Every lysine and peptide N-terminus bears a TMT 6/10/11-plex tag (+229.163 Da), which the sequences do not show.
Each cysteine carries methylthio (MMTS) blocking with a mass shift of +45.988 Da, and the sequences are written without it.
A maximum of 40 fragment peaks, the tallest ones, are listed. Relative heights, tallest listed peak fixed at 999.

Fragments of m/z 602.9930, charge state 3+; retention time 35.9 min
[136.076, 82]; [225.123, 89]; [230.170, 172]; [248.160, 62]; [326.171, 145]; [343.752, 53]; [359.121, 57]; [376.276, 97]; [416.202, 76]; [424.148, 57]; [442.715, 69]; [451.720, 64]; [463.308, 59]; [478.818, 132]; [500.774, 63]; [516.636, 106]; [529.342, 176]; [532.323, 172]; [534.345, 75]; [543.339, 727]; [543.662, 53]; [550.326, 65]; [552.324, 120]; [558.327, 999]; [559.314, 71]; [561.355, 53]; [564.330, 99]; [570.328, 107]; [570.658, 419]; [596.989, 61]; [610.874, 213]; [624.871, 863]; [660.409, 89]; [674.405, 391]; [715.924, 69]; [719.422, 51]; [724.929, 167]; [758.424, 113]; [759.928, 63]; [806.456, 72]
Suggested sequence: SLPHS[+79.9663]AVSNAASK, 50%; or S[+79.9663]LPHSAVSNAASK, 20%; or anything else, 30%
Fragment assignments (best match): y1 +K (376.276), y2 +S (463.308), y3 +A (534.345), y5 +NA (719.422), y6 +S (806.456), b5^2 (416.202), b6^2 +A (451.720), b6-H2O^2 (442.715), parent-H3PO4^3 (570.328), parent-H2O^3 (596.989), cleaved tag (230.170)

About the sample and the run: Sampled organism(s): Mus musculus. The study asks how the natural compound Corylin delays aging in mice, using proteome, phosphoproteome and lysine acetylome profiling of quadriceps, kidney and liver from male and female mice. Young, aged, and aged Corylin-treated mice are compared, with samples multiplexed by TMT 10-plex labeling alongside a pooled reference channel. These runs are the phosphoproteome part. The sample: strain: C57BL/6J; material: quadriceps muscle; extract: TiO2 phosphopeptide enrichment (acetyl-lysine flow-through); sex: male; mixed groups: young, aged, aged + Corylin, pooled reference. Proteolysis: trypsin. Data acquired on Orbitrap Fusion Lumos.